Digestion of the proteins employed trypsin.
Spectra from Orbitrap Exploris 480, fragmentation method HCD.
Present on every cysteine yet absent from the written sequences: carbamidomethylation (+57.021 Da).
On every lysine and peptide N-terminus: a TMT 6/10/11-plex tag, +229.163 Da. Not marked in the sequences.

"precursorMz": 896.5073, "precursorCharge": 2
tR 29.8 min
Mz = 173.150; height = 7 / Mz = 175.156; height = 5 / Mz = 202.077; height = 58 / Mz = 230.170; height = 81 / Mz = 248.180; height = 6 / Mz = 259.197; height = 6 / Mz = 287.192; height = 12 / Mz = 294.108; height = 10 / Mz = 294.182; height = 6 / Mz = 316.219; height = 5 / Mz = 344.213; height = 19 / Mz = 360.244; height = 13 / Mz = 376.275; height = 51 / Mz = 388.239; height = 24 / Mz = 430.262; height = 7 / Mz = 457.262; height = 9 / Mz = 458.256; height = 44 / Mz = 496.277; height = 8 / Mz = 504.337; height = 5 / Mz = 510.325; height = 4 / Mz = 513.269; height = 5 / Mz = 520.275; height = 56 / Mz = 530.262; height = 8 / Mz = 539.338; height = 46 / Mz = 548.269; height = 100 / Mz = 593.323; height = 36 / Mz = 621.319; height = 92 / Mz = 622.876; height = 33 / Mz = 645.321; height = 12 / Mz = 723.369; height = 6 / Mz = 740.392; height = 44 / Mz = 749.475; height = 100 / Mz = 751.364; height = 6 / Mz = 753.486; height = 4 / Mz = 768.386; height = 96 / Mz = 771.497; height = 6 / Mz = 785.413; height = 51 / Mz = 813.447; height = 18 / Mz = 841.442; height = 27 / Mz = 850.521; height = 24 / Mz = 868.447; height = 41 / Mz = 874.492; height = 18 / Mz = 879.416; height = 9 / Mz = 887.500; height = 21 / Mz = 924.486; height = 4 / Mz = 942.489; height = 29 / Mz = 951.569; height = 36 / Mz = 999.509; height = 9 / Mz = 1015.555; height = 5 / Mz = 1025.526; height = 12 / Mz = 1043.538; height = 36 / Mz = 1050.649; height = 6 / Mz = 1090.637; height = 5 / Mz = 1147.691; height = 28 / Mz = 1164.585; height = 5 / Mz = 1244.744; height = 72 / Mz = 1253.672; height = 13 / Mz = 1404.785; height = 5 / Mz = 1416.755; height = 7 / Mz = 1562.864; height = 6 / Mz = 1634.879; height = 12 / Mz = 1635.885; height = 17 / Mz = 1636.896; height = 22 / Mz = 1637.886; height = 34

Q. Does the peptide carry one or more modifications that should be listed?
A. No modifications to list.

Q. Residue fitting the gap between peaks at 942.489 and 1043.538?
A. Gap: 101.049 | Match: threonine (T) | Residue mass: 101.048

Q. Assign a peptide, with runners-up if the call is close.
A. GTCPPVTTPIYK [0.99]

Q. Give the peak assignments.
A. whole tag at 230.170 | a_1 at 259.197 | b_1 at 287.192 | int PPV at 294.182 | a_2 at 360.244 | y_1 at 376.275 | b_2 at 388.239 | int PPVTT at 496.277 | a_3 at 520.275 | b_3-H2O at 530.262 | y_2 at 539.338 | b_3 at 548.269 | y_9^2 at 622.876 | b_4 at 645.321 | y_4 at 749.475 | a_6 at 813.447 | b_6 at 841.442 | y_5 at 850.521 | p-H2O^2 at 887.500 | b_7-H2O at 924.486 | b_7 at 942.489 | y_6 at 951.569 | b_8-H2O at 1025.526 | b_8 at 1043.538 | y_8 at 1147.691 | y_9 at 1244.744 | b_10 at 1253.672 | y_10 at 1404.785

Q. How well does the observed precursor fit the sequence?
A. The theoretical m/z is 896.5076, which gives an error of -0.3 ppm.

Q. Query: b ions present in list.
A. b1, b2, b3, b4, b6, b7, b8 and b10.

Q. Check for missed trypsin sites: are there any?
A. None.